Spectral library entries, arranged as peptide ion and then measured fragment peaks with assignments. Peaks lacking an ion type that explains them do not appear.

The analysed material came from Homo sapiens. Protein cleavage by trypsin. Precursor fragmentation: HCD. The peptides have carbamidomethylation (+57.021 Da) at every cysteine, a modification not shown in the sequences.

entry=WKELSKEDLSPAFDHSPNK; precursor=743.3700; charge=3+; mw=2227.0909
idx;mass/charge;Height;assignment
1;110.072;9;H immonium
2;120.081;8;F immonium
3;129.102;100;y1-18
4;130.087;8;y1-17
5;147.113;12;y1
6;159.091;27;W immonium
7;261.155;6;y2
8;298.155;28;b2-17
9;315.180;10;b2
10;358.208;16;y3
11;444.225;10;b3
12;445.240;11;y4
13;506.745;30;y9^2
14;550.261;7;y10^2
15;582.299;13;y5
16;608.811;4;b10^2
17;609.310;5;b10^2 13C
18;655.281;6;internal PAFDHS
19;681.349;7;y18^3
20;697.327;5;y6
21;737.362;5;precursor-18^3
22;737.699;10;precursor-17^3
23;836.395;5;y15^2
24;844.390;10;y7
25;884.423;4;y16-17^2
26;892.939;6;y16^2
27;915.433;7;y8
28;948.463;6;y17-18^2
29;957.463;12;y17^2
30;957.968;18;y17^2 13C
31;995.469;4;y9-17
32;1012.485;26;y9
33;1099.520;8;y10
34;1216.626;9;b10
//
Assignment confidence: firm, 99%

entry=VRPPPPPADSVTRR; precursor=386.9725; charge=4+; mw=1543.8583
idx;mass/charge;Height;assignment
1;112.088;2;R-17 immonium
2;141.102;3;internal PA-28
3;157.109;1;y1-18
4;169.097;2;internal PA
5;175.119;10;y1
6;225.645;31;b4^2
7;239.151;7;b2-17
8;256.177;11;b2
9;274.171;10;b5^2
10;284.125;3;internal PAD
11;309.688;18;y5^2
12;322.697;2;b6^2
13;333.518;2;y9^3
14;336.203;1;b3-17
15;353.230;57;b3
16;367.201;2;y6^2
17;381.176;2;internal PPAD
18;402.720;4;y7^2
19;442.241;4;y8-18^2
20;442.735;8;y8-17^2
21;450.282;6;b4
22;451.246;100;y8^2
23;490.767;5;y9-18^2
24;491.264;6;y9-17^2
25;499.773;40;y9^2
26;547.334;2;b5
27;548.298;2;y10^2
28;601.342;2;y5-17
29;618.369;4;y5
30;716.370;3;y6-17
31;733.393;1;y6
32;787.406;4;y7-17
33;804.430;1;y7
34;884.465;1;y8-17
35;901.482;1;y8
//
Assignment confidence: firm, 99%